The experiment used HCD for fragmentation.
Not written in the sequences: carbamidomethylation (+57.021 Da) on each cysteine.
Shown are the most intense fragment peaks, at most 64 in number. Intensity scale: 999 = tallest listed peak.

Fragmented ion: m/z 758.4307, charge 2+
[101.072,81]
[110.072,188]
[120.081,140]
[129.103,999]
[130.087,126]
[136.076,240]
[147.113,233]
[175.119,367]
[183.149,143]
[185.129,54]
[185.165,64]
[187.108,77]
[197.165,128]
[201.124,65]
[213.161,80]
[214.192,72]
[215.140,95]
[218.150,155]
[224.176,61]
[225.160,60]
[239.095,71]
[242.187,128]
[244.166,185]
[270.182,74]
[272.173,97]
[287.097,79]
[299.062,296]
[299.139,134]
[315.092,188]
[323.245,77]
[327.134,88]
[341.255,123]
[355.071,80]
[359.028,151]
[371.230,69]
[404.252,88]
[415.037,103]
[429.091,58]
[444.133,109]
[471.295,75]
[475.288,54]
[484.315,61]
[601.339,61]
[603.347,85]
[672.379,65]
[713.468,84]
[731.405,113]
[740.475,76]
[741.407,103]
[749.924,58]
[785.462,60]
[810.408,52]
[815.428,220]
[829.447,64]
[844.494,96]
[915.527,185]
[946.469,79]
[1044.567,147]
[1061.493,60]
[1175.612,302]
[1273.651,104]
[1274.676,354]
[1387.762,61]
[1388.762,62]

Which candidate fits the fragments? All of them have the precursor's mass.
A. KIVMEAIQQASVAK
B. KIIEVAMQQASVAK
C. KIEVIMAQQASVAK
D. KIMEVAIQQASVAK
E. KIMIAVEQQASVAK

KIVMEAIQQASVAK, listed as A. How many b and y ions match? 17 for A, 11 for B, 11 for C, 14 for D and 10 for E.

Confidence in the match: 99%
Peak annotations:
101.072 → Imm-Q
129.103 → y1-H2O
130.087 → y1-NH3
147.113 → y1
201.124 → y2-NH3
214.192 → a2
218.150 → y2
224.176 → b2-H2O
225.160 → b2-NH3
242.187 → b2
323.245 → b3-H2O
341.255 → b3
404.252 → y4
475.288 → y5
601.339 → b5
603.347 → y6
672.379 → b6
731.405 → y7
749.924 → parent-NH3^2+
785.462 → b7
844.494 → y8
915.527 → y9
1044.567 → y10
1175.612 → y11
1274.676 → y12
1387.762 → y13
1388.762 → y13 13C